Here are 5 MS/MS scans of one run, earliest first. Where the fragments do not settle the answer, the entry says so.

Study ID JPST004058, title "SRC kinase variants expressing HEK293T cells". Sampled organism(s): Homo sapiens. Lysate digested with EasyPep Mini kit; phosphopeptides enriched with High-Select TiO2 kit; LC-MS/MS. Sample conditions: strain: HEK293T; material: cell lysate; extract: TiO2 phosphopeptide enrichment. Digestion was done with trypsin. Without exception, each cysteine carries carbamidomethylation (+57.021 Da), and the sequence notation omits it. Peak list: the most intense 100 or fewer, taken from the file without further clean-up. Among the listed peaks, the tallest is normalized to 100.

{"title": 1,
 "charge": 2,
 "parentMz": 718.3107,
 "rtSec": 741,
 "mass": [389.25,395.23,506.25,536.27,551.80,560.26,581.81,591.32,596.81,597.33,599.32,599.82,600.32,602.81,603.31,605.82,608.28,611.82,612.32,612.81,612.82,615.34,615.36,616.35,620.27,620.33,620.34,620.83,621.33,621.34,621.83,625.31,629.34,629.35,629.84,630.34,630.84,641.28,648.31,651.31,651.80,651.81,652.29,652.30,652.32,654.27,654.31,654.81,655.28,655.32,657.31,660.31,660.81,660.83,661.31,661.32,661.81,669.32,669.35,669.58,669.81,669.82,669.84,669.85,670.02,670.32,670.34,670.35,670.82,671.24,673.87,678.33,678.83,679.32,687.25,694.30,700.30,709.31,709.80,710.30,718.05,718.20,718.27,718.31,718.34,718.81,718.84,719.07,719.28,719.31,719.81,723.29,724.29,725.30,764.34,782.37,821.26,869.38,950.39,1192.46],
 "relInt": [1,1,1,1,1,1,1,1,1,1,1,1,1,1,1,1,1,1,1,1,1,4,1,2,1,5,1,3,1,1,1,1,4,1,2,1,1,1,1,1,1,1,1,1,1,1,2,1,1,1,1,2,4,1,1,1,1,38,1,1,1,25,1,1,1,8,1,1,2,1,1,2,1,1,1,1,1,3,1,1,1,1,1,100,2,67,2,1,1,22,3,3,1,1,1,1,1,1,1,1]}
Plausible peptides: {"RSSRS[Phospho]S[Phospho]PELTR": "20%", "RS[Phospho]SRSS[Phospho]PELTR": "20%", "RSS[Phospho]RSS[Phospho]PELTR": "15%", "other": "45%"}
Precursor neutral mass: 1434.607 Da
Peak assignments, taking the likeliest candidate: 389.25 y3, 597.33 y5-H2O, 615.34 y5, 616.35 y5 iso1, 654.27 b5, 669.32 prec-H3PO4(2+), 709.31 prec-H2O(2+), 718.31 prec(2+), 718.81 prec(2+) iso1, 723.29 b6-H3PO4, 724.29 b6-H3PO4 iso1, 725.30 b6-H3PO4 iso2, 764.34 y6-H2O, 821.26 b6, 1192.46 y9

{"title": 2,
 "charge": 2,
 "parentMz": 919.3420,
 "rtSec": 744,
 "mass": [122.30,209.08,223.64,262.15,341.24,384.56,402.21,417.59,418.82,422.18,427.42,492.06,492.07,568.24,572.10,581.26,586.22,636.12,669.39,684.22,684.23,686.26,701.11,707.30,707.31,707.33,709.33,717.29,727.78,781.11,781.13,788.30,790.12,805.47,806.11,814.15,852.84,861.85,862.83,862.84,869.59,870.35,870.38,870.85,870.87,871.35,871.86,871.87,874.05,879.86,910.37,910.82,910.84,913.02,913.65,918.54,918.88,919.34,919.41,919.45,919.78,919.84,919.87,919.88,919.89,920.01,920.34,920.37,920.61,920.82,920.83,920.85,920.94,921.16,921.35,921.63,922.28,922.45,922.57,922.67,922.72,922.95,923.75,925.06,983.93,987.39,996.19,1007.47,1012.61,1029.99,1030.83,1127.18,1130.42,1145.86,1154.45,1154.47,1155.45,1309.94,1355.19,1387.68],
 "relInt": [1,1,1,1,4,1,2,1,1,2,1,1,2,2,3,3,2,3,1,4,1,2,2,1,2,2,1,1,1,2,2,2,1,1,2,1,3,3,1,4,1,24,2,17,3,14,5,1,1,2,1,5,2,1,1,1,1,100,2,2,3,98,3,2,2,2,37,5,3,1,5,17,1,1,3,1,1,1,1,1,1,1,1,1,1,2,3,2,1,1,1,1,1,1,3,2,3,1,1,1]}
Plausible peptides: {"KS[Phospho]DASDMNSDTSPSCR": "60%", "KSDAS[Phospho]DMNSDTSPSCR": "30%"}
Protein match: Proline and serine-rich protein 2 (PROSER2, Q86WR7); Precursor neutral mass: 1836.669 Da
Peak assignments, taking the likeliest candidate: 422.18 y3, 684.22 b6, 707.31 y6, 717.29 b7-H3PO4, 870.35 prec-H3PO4(2+), 870.85 prec-H3PO4(2+) iso1, 871.35 prec-H3PO4(2+) iso2, 910.82 prec-NH3(2+), 919.34 prec(2+), 1154.45 y10, 1155.45 y10 iso1

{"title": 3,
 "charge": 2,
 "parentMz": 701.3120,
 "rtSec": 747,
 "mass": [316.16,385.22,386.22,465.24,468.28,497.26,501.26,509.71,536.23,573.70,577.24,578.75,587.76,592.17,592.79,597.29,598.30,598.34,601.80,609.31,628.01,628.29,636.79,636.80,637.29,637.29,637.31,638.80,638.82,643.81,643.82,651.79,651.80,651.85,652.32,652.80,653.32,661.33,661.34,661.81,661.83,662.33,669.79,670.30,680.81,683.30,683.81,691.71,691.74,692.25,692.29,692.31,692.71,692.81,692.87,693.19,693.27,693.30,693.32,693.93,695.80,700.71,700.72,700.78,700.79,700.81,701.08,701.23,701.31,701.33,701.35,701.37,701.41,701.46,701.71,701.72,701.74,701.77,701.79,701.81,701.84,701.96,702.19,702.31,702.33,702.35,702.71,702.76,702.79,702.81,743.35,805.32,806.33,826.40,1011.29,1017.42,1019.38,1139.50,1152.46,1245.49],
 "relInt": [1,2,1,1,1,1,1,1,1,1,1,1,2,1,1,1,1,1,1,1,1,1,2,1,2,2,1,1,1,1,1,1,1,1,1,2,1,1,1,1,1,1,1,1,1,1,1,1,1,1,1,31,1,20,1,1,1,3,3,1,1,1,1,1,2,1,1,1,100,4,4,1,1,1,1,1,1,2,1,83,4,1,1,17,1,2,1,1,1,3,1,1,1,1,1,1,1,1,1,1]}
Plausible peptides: {"EVRPDTQY[Phospho]TGR": "98%"}
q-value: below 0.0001; Protein match: 18S rRNA (guanine-N(7))-methyltransferase (BUD23, O43709); Precursor neutral mass: 1400.609 Da
Peak assignments: 316.16 y3-NH3, 385.22 b3, 465.24 b4-NH3, 577.24 b9-NH3(2+), 578.75 y9-NH3(2+), 597.29 b5, 628.29 y10-NH3(2+), 636.79 y10(2+), 637.29 y10(2+) iso1, 637.29 y10(2+) iso1, 652.32 prec-H3PO4(2+), 692.31 prec-H2O(2+), 692.81 prec-H2O(2+) iso1, 701.31 prec(2+), 805.32 y6, 826.40 b7, 1017.42 y8, 1152.46 b9-H2O

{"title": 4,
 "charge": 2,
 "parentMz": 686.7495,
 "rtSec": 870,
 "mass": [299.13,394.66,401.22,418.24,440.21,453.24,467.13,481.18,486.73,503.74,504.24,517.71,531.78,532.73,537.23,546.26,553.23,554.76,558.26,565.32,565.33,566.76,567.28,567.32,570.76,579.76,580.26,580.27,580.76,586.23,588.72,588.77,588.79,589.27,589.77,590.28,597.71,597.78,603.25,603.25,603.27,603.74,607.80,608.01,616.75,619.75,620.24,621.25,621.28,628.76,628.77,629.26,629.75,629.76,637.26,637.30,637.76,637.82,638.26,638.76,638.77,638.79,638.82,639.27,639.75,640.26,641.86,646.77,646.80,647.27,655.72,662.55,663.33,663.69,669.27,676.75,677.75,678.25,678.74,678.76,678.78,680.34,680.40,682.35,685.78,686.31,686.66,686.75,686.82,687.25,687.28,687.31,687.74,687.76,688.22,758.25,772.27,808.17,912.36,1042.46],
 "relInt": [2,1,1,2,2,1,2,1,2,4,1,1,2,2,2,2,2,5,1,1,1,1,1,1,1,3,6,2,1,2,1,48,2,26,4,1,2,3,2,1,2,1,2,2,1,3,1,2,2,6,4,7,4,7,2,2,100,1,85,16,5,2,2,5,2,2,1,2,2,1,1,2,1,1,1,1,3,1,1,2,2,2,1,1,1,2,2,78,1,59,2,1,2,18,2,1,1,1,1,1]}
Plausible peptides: {"S[Phospho]TQS[Phospho]EDFSRR": "90%"}
Protein match: Ras GTPase-activating protein nGAP (RASAL2, Q9UJF2); Precursor neutral mass: 1371.484 Da
Peak assignments: 299.13 b3-H3PO4, 401.22 y3-NH3, 418.24 y3, 503.74 y8-H3PO4(2+), 504.24 y8-H3PO4(2+) iso1, 565.32 y4, 603.25 y9(2+), 637.76 prec-H3PO4(2+), 638.26 prec-H3PO4(2+) iso1, 638.76 prec-H3PO4(2+) iso2, 663.33 y5-NH3, 677.75 prec-H2O(2+), 678.25 prec-H2O(2+) iso1, 678.74 prec-H2O(2+) iso2, 680.34 y5, 808.17 b6

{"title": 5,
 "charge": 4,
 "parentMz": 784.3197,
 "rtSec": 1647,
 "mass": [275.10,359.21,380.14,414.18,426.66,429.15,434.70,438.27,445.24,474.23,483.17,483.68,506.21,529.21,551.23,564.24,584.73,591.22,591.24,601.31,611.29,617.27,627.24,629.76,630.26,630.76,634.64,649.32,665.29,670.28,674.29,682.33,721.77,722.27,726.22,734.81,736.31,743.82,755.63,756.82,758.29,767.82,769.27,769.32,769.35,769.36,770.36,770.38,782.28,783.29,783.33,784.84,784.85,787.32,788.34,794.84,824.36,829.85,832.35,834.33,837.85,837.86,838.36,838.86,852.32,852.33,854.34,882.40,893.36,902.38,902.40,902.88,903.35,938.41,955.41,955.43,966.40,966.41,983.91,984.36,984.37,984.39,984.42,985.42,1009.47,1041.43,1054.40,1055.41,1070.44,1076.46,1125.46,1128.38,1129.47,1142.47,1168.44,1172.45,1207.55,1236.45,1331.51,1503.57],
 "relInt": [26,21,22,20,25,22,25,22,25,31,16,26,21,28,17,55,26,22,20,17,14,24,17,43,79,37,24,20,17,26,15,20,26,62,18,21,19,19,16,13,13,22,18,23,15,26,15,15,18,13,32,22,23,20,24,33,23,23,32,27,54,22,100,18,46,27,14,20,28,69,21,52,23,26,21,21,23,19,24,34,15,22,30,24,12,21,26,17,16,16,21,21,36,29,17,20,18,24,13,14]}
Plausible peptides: {"RTS[Phospho]PSDGAMANYESTEVMGDGESAHDSPR": "75%", "RTSPS[Phospho]DGAMANYESTEVMGDGESAHDSPR": "15%", "RT[Phospho]SPSDGAMANYESTEVMGDGESAHDSPR": "10%"}
Precursor neutral mass: 3133.250 Da
Peak assignments, taking the likeliest candidate: 359.21 y3, 380.14 internal YES, 426.66 b8(2+), 474.23 y4, 483.17 b9-H2O(2+), 564.24 y11(2+), 584.73 b11(2+), 591.22 b5-H2O, 611.29 y5, 617.27 b12-H3PO4(2+), 629.76 y12(2+), 670.28 y13-H2O(2+), 682.33 y6, 721.77 b13-H2O(2+), 722.27 b13-NH3(2+), 734.81 y14-H2O(2+), 743.82 y14(2+), 769.36 y7, 837.85 y16(2+), 852.32 b8, 893.36 y17-H2O(2+), 902.38 y17(2+), 902.88 y17(2+) iso1, 938.41 y9-NH3, 955.41 b18-H3PO4(2+), 955.43 y9, 983.91 y18(2+), 1041.43 b20-H3PO4(2+), 1054.40 b10, 1055.41 b10 iso1, 1070.44 y10, 1076.46 y20(2+), 1168.44 b11, 1331.51 b12